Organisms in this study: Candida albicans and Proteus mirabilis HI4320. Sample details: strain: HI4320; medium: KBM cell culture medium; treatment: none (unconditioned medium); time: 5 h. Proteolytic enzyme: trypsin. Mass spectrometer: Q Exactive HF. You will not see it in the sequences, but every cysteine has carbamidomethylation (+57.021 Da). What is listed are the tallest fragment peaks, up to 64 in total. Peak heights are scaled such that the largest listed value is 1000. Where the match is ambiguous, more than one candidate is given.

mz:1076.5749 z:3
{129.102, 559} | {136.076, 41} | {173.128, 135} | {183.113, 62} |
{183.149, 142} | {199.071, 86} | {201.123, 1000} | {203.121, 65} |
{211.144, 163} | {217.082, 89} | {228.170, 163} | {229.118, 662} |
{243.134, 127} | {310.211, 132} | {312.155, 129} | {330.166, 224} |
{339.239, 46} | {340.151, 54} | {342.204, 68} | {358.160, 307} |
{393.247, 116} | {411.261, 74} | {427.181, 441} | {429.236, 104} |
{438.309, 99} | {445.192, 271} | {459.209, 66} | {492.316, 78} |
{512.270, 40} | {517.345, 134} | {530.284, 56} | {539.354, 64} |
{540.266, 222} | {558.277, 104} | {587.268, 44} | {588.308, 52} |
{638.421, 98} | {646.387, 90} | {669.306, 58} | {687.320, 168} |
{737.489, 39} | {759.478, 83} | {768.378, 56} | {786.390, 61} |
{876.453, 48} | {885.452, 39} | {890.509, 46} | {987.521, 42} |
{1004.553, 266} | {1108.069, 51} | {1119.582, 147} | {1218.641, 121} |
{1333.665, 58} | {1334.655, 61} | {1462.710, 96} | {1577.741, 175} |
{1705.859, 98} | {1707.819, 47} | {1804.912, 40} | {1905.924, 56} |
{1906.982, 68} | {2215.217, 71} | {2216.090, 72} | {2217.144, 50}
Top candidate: DLESIEVVKPIVTVKDEDVDNMLETLRK
Confidence: 99%
Molecular formula: C140H239N35O49S; Calculated mass: 3226.7007 Da; Explained intensity: 84%; Backbone bonds with an ion: 20 of 27; From protein: Trigger factor (tig, B4EU52); Location: 119-146; Species: Proteus mirabilis; Observed mass: 3226.703 Da; Order not shown by the fragments: D1-L2, P10-T13, T25-K28
Labelled peaks:
{129.102, 559} <y1-H2O> | {136.076, 41} <unassigned> | {173.128, 135} <unassigned> | {183.113, 62} <unassigned> |
{183.149, 142} <int PI-CO> | {199.071, 86} <int ES-H2O> | {201.123, 1000} <a2> | {203.121, 65} <unassigned> |
{211.144, 163} <int PI> | {217.082, 89} <int ES> | {228.170, 163} <int VK> | {229.118, 662} <b2> |
{243.134, 127} <int LE> | {310.211, 132} <int PIV> | {312.155, 129} <unassigned> | {330.166, 224} <a3> |
{339.239, 46} <int KPI> | {340.151, 54} <b3-H2O> | {342.204, 68} <int IEV> | {358.160, 307} <b3> |
{393.247, 116} <unassigned> | {411.261, 74} <int PIVT> | {427.181, 441} <b4-H2O> | {429.236, 104} <int SIEV> |
{438.309, 99} <int VKPI> | {445.192, 271} <b4> | {459.209, 66} <int ESIE> | {492.316, 78} <unassigned> |
{512.270, 40} <unassigned> | {517.345, 134} <y4> | {530.284, 56} <a5> | {539.354, 64} <unassigned> |
{540.266, 222} <b5-H2O> | {558.277, 104} <b5> | {587.268, 44} <unassigned> | {588.308, 52} <unassigned> |
{638.421, 98} <int PIVTVK> | {646.387, 90} <y5> | {669.306, 58} <b6-H2O> | {687.320, 168} <b6> |
{737.489, 39} <unassigned> | {759.478, 83} <y6> | {768.378, 56} <b7-H2O> | {786.390, 61} <b7> |
{876.453, 48} <unassigned> | {885.452, 39} <b8> | {890.509, 46} <y7> | {987.521, 42} <y8-NH3> |
{1004.553, 266} <y8> | {1108.069, 51} <y19^2> | {1119.582, 147} <y9> | {1218.641, 121} <y10> |
{1333.665, 58} <y11> | {1334.655, 61} <unassigned> | {1462.710, 96} <y12> | {1577.741, 175} <y13> |
{1705.859, 98} <y14> | {1707.819, 47} <unassigned> | {1804.912, 40} <y15> | {1905.924, 56} <unassigned> |
{1906.982, 68} <unassigned> | {2215.217, 71} <unassigned> | {2216.090, 72} <unassigned> | {2217.144, 50} <unassigned>